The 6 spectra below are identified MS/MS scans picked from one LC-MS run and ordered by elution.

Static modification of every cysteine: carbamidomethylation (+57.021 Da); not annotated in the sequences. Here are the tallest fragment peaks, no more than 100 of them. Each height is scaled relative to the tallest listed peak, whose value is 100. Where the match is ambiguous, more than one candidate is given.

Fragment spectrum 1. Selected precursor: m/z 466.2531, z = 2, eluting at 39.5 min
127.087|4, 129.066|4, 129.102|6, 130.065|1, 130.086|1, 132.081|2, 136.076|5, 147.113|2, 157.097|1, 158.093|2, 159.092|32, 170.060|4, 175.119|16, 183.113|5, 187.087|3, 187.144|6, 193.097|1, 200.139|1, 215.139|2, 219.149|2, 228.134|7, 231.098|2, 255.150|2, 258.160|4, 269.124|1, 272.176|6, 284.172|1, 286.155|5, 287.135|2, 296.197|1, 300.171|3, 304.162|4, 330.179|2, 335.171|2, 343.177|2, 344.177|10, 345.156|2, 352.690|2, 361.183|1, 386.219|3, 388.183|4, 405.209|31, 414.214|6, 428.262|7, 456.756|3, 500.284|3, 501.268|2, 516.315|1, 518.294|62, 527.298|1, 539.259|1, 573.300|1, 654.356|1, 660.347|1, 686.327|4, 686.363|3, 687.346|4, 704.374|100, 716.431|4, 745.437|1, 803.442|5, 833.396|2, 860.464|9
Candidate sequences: {"AGVWLTER": "firm, 99%"}
From protein: 2-dehydro-3-deoxyphosphooctonate aldolase (kdsA, A0AA86E3C9)
Protein's organism: Sulfurospirillum multivorans
Fragment matches: {"y5": 704.374, "y4": 518.294, "immonium W": 159.092, "y3": 405.209, "y1": 175.119, "y5-NH3²⁺": 344.177, "y7": 860.464, "b3": 228.134, "internal GV-CO": 129.102, "internal LT-CO": 187.144, "internal WL-CO": 272.176, "b4": 414.214, "internal VW": 286.155, "y6": 803.442, "y3-NH3": 388.183, "internal VW-CO": 258.160, "y2": 304.162, "b2": 129.066, "y5-NH3": 687.346, "y4-H2O": 500.284, "internal WL": 300.171, "a4": 386.219, "y5-H2O": 686.363, "y5²⁺": 352.690, "internal TE": 231.098, "y2-NH3": 287.135, "y4-NH3": 501.268, "internal GVW": 343.177, "y1-NH3": 158.093, "internal LT": 215.139, "internal GV": 157.097, "b5": 527.298, "a3": 200.139}

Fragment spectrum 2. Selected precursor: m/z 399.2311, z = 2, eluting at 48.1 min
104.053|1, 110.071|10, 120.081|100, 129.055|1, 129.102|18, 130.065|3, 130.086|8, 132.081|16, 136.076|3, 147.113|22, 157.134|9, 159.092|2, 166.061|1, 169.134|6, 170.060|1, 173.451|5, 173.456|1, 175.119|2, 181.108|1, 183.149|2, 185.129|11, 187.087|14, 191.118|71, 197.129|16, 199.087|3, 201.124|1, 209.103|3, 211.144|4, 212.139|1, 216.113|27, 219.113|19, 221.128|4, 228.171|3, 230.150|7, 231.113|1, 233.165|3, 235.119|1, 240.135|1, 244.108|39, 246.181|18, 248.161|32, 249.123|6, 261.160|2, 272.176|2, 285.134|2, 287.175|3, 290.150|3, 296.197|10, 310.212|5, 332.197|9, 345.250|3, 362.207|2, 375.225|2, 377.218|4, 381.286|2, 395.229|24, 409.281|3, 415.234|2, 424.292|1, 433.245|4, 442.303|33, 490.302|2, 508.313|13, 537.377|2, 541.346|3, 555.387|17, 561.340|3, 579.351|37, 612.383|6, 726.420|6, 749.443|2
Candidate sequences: {"AFALFTK": "firm, 99%"}
Fragment matches: {"immonium F": 120.081, "a2": 191.118, "y5": 579.351, "y2": 248.161, "y3": 395.229, "y1": 147.113, "b2": 219.113, "y1-H2O": 129.102, "y4": 508.313, "internal AL": 185.129, "internal FAL": 332.197, "internal AL-CO": 157.134, "y1-NH3": 130.086, "y2-H2O": 230.150, "internal FT": 249.123, "y6": 726.420, "y3-H2O": 377.218, "internal FT-CO": 221.128, "internal ALFT": 433.245, "b3": 290.150, "y5-H2O": 561.340, "internal LF-CO": 233.165, "internal LF": 261.160, "internal LFT": 362.207, "y4-H2O": 490.302, "internal FT-H2O": 231.113}

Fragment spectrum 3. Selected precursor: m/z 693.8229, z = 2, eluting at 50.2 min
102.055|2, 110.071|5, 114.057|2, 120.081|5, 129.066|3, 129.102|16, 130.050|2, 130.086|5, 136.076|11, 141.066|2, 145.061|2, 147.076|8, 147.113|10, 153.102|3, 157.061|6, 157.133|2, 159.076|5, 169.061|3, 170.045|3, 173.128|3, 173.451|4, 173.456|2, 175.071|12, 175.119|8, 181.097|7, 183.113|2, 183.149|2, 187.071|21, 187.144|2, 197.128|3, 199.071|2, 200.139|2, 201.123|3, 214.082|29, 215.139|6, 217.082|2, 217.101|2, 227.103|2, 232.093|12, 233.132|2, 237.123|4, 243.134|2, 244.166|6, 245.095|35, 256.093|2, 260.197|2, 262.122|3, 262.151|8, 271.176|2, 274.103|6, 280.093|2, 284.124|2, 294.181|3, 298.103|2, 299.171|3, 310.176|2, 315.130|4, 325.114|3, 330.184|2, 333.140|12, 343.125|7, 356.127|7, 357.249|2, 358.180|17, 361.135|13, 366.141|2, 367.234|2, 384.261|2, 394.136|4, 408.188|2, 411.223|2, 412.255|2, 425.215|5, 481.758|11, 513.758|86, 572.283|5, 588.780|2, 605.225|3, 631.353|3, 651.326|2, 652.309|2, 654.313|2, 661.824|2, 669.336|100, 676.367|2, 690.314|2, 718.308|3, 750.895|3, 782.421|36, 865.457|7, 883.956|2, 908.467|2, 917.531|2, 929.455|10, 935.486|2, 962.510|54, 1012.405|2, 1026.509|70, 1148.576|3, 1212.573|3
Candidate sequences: {"SSGEPM[Oxidation]LPFYSR": "firm, 99%"}
From protein: Plasminogen-binding protein PgbA N-terminal domain-containing protein (SMUL_2228, A0AA86APW5)
Protein's organism: Sulfurospirillum multivorans
Fragment matches: {"y5": 669.336, "y8²⁺": 513.758, "y8": 1026.509, "y8-CH4SO": 962.510, "y6": 782.421, "internal PM[Oxidation]": 245.095, "b3-H2O": 214.082, "internal GE": 187.071, "internal PM[Oxidation]L": 358.180, "b4": 361.135, "b2": 175.071, "b3": 232.093, "a4": 333.140, "y8-CH4SO²⁺": 481.758, "immonium Y": 136.076, "y7": 929.455, "y1": 175.119, "a2": 147.076, "y2": 262.151, "b4-H2O": 343.125, "y7-CH4SO": 865.457, "internal SGE": 274.103, "b2-H2O": 157.061, "y4": 572.283, "internal GE-CO": 159.076, "immonium F": 120.081, "y3": 425.215, "y10": 1212.573, "y10-CH4SO": 1148.576, "b7": 718.308, "b6": 605.225, "internal GE-H2O": 169.061, "immonium E": 102.055, "y5-NH3": 652.309, "internal EP": 227.103, "parent-CH4SO²⁺": 661.824, "b7-CH4SO": 654.313, "internal SG": 145.061, "y5-H2O": 651.326, "internal SGE-H2O": 256.093, "internal GEP": 284.124, "a7": 690.314, "internal PM[Oxidation]-CO": 217.101, "y3-NH3": 408.188}

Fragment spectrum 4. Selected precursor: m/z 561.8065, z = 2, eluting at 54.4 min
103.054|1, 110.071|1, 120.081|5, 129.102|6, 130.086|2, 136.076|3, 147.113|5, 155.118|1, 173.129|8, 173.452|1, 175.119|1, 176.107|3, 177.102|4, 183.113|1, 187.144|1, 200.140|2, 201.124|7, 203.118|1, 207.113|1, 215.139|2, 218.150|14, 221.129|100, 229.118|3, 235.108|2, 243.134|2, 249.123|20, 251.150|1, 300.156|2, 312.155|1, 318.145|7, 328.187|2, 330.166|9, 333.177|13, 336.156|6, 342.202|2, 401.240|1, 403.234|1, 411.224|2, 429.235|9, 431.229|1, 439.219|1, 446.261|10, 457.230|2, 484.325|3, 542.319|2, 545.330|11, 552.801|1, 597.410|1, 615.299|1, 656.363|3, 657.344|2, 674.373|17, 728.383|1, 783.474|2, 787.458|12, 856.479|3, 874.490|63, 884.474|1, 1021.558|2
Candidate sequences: {"TFSLEVIDAK": "firm, 99%"}
From protein: DUF945 domain-containing protein (SMUL_0595, A0AA86AJI4)
Protein's organism: Sulfurospirillum multivorans
Fragment matches: {"a2": 221.129, "y8": 874.490, "b2": 249.123, "y6": 674.373, "y2": 218.150, "y3": 333.177, "y7": 787.458, "y5": 545.330, "y4": 446.261, "y4-NH3": 429.235, "internal SLE": 330.166, "y2-NH3": 201.124, "b3-H2O": 318.145, "y1-H2O": 129.102, "b3": 336.156, "y1": 147.113, "immonium F": 120.081, "y6-H2O": 656.363, "y8-H2O": 856.479, "internal EV": 229.118, "y6-NH3": 657.344, "y1-NH3": 130.086, "internal LE": 243.134, "internal LEV": 342.202, "internal EVID": 457.230, "y9": 1021.558, "internal FS": 235.108, "internal IDA": 300.156, "internal VID": 328.187, "internal LE-CO": 215.139, "y2-H2O": 200.140, "parent-H2O²⁺": 552.801, "b4-H2O": 431.229, "internal FS-CO": 207.113, "internal SLE-H2O": 312.155}

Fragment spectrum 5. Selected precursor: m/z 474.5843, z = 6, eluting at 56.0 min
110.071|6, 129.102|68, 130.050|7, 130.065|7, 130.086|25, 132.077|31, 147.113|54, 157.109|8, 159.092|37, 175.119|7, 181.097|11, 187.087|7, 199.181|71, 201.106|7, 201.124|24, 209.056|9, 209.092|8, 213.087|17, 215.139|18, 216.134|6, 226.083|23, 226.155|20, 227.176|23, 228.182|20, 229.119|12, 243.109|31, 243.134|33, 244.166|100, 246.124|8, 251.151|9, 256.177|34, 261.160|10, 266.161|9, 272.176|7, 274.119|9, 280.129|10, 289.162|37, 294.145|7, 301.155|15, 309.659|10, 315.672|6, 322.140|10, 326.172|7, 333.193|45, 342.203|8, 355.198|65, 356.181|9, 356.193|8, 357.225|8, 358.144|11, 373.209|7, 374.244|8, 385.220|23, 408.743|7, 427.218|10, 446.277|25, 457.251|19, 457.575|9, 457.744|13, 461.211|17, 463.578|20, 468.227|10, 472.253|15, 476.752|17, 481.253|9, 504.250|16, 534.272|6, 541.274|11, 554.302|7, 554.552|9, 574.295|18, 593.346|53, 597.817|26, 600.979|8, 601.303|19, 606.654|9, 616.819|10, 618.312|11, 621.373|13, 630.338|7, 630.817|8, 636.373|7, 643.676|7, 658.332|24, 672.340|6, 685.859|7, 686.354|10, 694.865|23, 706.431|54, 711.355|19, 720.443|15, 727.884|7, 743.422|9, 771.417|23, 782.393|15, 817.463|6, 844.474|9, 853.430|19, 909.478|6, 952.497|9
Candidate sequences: {"RVESWIHTNHKPDISKLEAPMEPK": "firm, 99%"}
From protein: Fumarate reductase iron-sulfur subunit (frdB, A0AA86ALI7)
Protein's organism: Sulfurospirillum multivorans
Fragment matches: {"y2": 244.166, "y1-H2O": 129.102, "y3-H2O": 355.198, "y1": 147.113, "immonium W": 159.092, "b2": 256.177, "y1-NH3": 130.086, "b5": 658.332, "b6": 771.417, "b3": 385.220, "b11²⁺": 694.865, "a2": 228.182, "b11³⁺": 463.578, "y2-H2O": 226.155, "y5": 601.303, "y4": 504.250, "y5²⁺": 301.155, "b4": 472.253, "internal PME": 358.144, "b11-NH3²⁺": 686.354, "y3-NH3": 356.181, "internal TNHK": 481.253, "a6": 743.422, "b10²⁺": 630.817, "a3": 357.225, "b15³⁺": 600.979, "b11-H2O²⁺": 685.859, "y13²⁺": 727.884, "y3": 373.209, "b16³⁺": 643.676, "internal PDI": 326.172, "a5": 630.338, "immonium H": 110.071, "b13³⁺": 534.272, "y6": 672.340}

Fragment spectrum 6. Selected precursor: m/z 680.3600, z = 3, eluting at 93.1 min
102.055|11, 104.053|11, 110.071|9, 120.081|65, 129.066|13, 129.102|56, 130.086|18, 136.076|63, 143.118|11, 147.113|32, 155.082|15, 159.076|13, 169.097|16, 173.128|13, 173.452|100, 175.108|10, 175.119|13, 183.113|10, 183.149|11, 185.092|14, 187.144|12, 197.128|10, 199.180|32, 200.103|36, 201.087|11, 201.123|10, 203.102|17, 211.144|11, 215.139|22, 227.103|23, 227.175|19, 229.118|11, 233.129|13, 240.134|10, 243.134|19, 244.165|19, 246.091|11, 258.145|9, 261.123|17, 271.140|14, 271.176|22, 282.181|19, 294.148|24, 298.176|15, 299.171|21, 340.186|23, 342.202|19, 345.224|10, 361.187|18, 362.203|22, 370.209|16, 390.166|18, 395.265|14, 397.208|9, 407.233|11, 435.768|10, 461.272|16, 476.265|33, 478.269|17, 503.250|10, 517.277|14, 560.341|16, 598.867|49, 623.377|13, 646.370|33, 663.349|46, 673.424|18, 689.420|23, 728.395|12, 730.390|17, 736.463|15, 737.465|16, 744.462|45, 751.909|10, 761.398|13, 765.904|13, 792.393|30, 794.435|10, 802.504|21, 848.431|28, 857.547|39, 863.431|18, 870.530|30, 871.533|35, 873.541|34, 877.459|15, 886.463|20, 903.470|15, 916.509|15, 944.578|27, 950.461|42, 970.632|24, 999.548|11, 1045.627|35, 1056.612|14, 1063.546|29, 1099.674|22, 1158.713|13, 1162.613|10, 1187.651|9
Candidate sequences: {"AGAVAFVNFVLSAEGQAIM[Oxidation]K": "firm, 99%"}
From protein: Extracellular solute-binding protein, family 1 (SMUL_2868, A0AA86ANI4)
Protein's organism: Sulfurospirillum multivorans
Fragment matches: {"immonium F": 120.081, "y1-H2O": 129.102, "y6": 663.349, "y9": 950.461, "b3": 200.103, "y1": 147.113, "y7": 792.393, "y10": 1063.546, "y2": 294.148, "a4": 271.176, "b4": 299.171, "y9-CH4SO": 886.463, "internal FVN": 361.187, "y8": 863.431, "y1-NH3": 130.086, "y4": 478.269, "b8": 730.390, "b5": 370.209, "b9": 877.459, "b6": 517.277, "b2": 129.066, "y7-CH4SO": 728.395, "y3": 407.233, "y10-CH4SO": 999.548, "immonium M": 104.053, "immonium E": 102.055, "y11": 1162.613}
Looks chimeric with: IIDLPAIIMNAPLTITTPK, charge 3, m/z 679.07; its peaks: b2 227.175, y2 244.165, b3 342.202, b6 623.377, b7 736.463, y8 870.530

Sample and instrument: Organisms in this study: Sulfurospirillum multivorans and Sulfurospirillum cavolei NBRC 109482. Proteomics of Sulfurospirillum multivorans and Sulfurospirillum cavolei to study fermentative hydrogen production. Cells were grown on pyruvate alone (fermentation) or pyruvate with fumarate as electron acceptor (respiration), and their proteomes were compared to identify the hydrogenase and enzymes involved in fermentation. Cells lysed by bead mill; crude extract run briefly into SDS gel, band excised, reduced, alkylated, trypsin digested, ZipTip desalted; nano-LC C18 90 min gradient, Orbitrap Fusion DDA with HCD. Conditions of this sample: material: cells; extract: crude extract, short SDS gel cleanup. The protease here was trypsin. MS/MS on Orbitrap Fusion, fragmentation by HCD.